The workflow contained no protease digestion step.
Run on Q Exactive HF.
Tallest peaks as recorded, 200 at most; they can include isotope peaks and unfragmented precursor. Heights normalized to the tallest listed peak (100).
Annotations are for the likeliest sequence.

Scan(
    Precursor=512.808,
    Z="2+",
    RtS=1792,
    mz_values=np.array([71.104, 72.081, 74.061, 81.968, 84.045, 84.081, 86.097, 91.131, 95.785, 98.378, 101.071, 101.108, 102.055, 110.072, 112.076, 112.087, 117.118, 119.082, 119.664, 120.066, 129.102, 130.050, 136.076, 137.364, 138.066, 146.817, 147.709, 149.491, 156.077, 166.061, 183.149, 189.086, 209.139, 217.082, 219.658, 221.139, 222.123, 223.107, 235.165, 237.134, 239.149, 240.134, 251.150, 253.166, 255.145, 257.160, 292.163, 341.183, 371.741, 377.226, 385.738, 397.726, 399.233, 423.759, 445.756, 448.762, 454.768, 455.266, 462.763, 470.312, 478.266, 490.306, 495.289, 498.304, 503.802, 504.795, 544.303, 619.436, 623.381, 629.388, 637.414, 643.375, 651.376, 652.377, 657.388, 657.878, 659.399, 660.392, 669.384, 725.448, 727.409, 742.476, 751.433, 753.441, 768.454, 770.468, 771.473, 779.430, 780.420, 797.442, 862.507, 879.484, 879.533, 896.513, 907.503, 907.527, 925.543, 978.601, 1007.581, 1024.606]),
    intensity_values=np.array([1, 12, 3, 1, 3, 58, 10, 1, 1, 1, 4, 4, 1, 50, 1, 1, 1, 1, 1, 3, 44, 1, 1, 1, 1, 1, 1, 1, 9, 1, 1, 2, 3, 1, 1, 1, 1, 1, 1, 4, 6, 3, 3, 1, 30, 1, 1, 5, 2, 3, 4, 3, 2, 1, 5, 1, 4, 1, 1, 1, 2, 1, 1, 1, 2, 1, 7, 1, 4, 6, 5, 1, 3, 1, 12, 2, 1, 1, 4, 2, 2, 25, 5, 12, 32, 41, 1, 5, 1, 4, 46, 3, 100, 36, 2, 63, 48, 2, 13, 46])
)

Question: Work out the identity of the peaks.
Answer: 255.145: y2 +HV, 637.414: y5 +RIL, 768.454: y6 +M, 896.513: y7 +Q, 448.762: y7^2+, 257.160: b2 +KQ, 544.303: b4 +MR, 657.388: b5 +I, 770.468: b6 +L, 385.738: b6^2+, 907.527: b7 +H, 237.134: y2-18, 751.433: y6-17, 879.484: y7-17, 239.149: b2-18, 240.134: b2-17, 753.441: b6-17, 377.226: b6-17^2+, 445.756: b7-17^2+, 101.108: a1, 629.388: a5, 742.476: a6, 879.533: a7, 503.802: p-18^2+, 1024.606: p, 251.150: internal LH, 72.081: imm(V), 84.045: imm(Q-17), 84.081: imm(K-17), 86.097: imm(L/I), 101.071: imm(Q), 110.072: imm(H), 112.087: imm(R-17), 771.473: b6 iso1

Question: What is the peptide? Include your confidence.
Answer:
1. KQMRILHV - secure, 99%

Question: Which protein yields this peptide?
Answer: Guanine nucleotide-binding protein G(s) subunit alpha isoforms short (GNAS, P63092), residues 58 to 65 (other genes whose proteins hold it: 1).